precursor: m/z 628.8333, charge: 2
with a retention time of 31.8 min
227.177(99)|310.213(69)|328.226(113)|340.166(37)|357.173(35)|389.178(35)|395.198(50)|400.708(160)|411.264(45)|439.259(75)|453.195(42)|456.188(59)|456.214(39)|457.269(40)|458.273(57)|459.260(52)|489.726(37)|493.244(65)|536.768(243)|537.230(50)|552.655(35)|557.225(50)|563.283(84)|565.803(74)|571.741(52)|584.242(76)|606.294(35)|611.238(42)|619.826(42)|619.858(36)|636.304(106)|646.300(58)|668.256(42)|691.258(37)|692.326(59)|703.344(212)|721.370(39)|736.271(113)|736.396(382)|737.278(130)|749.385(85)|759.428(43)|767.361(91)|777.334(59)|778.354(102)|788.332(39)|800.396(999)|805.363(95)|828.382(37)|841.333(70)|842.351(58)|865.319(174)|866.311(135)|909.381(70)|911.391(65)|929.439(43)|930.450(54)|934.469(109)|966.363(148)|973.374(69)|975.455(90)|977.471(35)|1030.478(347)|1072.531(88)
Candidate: LLTEPPM[Oxidation]NPTK
Probability: 0.95
Formula: C55H93N13O18S
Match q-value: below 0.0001
Species: Homo sapiens
Precursor neutral mass: 1255.652 Da
Specificity: one end was not made by the enzyme
Residues whose order the peaks leave open: N8-K11
Identified fragments:
- 459.260: y4
- 606.294: y5
- 703.344: y6
- 800.396: y7
- 400.708: y7²⁺
- 929.439: y8
- 1030.478: y9
- 227.177: b2
- 328.226: b3
- 457.269: b4
- 456.214: y8-H2O²⁺
- 563.283: y10-H2O²⁺
- 310.213: b3-H2O
- 439.259: b4-H2O
- 619.826: p-H2O²⁺

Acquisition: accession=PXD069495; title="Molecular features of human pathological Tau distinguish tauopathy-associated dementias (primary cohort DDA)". The sample was sourced from Homo sapiens. Sample details: material: cerebral cortex; clinical group: chronic traumatic encephalopathy; extract: sarkosyl-insoluble fraction. Digest: trypsin. Measured on timsTOF Pro.